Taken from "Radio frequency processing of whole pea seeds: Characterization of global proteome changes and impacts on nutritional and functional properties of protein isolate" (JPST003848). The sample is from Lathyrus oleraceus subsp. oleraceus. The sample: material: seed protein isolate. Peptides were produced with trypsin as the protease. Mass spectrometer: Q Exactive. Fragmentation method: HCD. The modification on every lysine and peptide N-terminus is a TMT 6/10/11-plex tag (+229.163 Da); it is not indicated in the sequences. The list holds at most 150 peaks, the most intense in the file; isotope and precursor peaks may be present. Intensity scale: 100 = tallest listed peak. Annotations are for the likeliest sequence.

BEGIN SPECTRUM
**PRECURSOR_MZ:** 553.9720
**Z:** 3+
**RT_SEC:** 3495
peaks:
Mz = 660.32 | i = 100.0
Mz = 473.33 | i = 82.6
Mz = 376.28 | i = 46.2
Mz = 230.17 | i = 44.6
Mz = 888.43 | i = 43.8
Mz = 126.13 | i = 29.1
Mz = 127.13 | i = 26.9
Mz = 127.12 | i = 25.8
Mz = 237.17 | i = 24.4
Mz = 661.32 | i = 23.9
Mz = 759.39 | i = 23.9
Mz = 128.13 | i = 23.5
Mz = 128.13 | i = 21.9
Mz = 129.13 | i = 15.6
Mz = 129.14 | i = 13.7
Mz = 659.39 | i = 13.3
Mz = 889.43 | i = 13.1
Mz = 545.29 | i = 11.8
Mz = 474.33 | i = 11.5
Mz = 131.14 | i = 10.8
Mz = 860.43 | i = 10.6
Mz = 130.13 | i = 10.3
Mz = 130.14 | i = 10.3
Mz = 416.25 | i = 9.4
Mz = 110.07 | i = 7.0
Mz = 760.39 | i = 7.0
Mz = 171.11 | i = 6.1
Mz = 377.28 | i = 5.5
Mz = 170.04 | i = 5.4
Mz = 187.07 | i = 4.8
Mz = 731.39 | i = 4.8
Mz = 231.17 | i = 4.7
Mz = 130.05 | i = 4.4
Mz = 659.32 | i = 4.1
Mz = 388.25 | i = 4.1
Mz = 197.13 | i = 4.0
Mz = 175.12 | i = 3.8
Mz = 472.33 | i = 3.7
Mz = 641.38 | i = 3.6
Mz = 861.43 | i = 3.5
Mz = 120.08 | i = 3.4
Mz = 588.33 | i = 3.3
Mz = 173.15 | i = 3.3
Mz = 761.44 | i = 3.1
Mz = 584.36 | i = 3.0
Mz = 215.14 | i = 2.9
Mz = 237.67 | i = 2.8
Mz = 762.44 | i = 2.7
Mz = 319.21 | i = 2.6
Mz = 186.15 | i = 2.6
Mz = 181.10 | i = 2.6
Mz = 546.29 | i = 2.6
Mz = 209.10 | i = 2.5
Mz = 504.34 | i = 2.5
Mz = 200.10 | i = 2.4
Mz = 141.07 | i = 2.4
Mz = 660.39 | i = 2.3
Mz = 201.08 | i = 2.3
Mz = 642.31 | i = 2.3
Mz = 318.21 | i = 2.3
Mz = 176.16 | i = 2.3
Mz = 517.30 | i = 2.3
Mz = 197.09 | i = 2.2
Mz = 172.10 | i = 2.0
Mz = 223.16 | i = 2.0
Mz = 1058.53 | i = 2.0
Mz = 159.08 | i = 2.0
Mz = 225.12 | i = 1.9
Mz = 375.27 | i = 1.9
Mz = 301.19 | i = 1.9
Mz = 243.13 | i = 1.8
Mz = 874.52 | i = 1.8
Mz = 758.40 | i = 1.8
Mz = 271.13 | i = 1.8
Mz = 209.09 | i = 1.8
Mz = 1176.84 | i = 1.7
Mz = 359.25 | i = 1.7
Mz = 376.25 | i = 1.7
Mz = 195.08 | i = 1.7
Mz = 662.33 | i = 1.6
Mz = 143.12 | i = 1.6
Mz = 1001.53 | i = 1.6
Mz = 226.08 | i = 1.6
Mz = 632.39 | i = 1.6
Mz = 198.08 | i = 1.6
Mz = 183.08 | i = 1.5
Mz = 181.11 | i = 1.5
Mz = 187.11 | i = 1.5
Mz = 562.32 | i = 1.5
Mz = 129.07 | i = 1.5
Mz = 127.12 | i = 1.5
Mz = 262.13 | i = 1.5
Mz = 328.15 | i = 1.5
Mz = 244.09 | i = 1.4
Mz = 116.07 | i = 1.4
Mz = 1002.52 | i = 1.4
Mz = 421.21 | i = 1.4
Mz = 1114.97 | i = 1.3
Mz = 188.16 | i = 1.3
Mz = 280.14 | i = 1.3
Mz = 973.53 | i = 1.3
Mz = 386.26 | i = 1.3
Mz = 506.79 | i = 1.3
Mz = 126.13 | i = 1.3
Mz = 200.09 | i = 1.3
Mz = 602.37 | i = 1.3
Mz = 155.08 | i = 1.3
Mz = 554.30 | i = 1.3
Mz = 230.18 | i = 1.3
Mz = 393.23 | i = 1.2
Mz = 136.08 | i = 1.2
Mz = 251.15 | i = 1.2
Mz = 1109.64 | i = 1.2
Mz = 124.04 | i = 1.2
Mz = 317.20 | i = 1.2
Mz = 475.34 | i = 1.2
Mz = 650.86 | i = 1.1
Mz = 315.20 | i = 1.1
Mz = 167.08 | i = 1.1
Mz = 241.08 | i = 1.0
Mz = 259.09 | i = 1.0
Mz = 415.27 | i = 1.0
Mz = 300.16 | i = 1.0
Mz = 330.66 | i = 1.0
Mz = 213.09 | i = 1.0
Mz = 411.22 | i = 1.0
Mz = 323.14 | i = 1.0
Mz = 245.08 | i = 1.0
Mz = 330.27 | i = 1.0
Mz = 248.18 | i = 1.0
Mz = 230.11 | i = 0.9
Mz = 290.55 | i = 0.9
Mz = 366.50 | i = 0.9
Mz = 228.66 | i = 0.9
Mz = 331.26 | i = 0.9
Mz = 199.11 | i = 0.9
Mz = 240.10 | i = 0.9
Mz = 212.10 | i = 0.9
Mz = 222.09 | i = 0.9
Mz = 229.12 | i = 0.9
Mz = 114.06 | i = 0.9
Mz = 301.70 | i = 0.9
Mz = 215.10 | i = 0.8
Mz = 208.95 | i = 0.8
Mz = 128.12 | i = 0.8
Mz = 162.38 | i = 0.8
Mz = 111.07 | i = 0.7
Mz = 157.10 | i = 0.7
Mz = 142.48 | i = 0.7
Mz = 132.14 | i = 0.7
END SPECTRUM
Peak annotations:
tag reporter: 126.13
tag reporter: 126.13
tag reporter: 127.12
tag reporter: 127.12
tag reporter: 127.13
tag reporter: 128.12
tag reporter: 128.13
tag reporter: 128.13
tag reporter: 129.13
tag reporter: 129.14
tag reporter: 130.13
tag reporter: 130.14
tag reporter: 131.14
tag reporter isotope: 132.14
internal IG-28: 143.12
internal GE-28: 159.08
internal IG: 171.11
internal GE: 187.07
internal DV-28: 187.11
internal DV: 215.10
internal EI-28: 215.14
internal EI-18: 225.12
internal VE: 229.12
intact tag: 230.17
intact tag isotope: 231.17
y2^2: 237.17
y2^2 isotope: 237.67
internal EI: 243.13
internal ED: 245.08
internal EIG: 300.16
y1-17: 359.25
y1: 376.28
y1 isotope: 377.28
a1: 388.25
b1: 416.25
y2: 473.33
y2 isotope: 474.33
a2: 517.30
b2: 545.29
b2 isotope: 546.29
y3-18: 584.36
y3: 602.37
y4-18: 641.38
b3-18: 642.31
y4: 659.39
b3: 660.32
b3 isotope: 661.32
b3 2nd isotope: 662.33
a4: 731.39
b4: 759.39
b4 isotope: 760.39
a5: 860.43
a5 isotope: 861.43
b5: 888.43
b5 isotope: 889.43
b7: 1058.53
Assignment: WEDVEIGEPK 0.99
PTMs: only the fixed ones
Molecular formula: C70[13C]8H120N14[15N]2O23
Theoretical neutral mass: 1658.8921 Da
Precursor error: +1.2 ppm
Intensity explained: 82%
Backbone bonds with an ion: 9 of 9
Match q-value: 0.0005
Taxon: Pisum sativum
Order taken from the database: none